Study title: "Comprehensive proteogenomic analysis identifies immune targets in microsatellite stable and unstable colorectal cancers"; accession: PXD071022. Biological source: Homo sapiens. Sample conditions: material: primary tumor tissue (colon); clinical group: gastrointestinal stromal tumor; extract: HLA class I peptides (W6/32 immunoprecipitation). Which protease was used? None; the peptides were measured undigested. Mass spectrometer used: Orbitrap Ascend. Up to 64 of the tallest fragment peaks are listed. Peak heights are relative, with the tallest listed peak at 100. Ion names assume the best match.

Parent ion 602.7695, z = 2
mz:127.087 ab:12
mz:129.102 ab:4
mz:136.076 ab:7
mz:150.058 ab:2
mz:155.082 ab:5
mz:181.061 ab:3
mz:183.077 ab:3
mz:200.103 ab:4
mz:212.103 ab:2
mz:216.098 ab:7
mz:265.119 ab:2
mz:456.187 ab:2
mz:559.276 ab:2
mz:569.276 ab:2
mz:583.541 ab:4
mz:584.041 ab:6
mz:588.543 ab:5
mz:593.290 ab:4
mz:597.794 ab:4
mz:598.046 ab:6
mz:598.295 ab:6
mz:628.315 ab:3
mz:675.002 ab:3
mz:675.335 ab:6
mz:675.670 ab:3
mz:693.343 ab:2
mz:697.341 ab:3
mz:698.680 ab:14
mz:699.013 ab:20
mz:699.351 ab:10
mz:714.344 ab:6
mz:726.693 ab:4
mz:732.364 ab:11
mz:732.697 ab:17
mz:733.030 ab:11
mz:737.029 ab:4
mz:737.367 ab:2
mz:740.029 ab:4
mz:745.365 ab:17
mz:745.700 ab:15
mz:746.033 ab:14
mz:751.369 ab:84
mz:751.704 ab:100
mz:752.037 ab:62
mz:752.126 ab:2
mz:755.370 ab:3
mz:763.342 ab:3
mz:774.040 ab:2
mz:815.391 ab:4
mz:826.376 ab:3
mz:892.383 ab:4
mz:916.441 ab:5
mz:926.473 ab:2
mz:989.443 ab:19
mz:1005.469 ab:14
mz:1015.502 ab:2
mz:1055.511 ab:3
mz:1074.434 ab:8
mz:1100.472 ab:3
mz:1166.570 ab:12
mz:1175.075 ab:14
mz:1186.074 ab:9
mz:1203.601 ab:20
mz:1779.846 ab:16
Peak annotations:
569.276 → y4+
697.341 → y5+ +Q
826.376 → y6+ +E
989.443 → y7+ +Y
216.098 → b2+ +SQ
129.102 → y1-H2O+
1100.472 → y8-NH3+
136.076 → Imm-Y
What it could be: {"SQYEQMYQK": 0.90}
Elemental formula: C52H77N13O18S
Calculated mass: 1203.5230 Da
Precursor error: +1.2 ppm
Matched intensity: 7%
Backbone bonds with an ion: 4 of 8
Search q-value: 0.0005
Residues whose order the peaks leave open: S1-Q2, M6-K9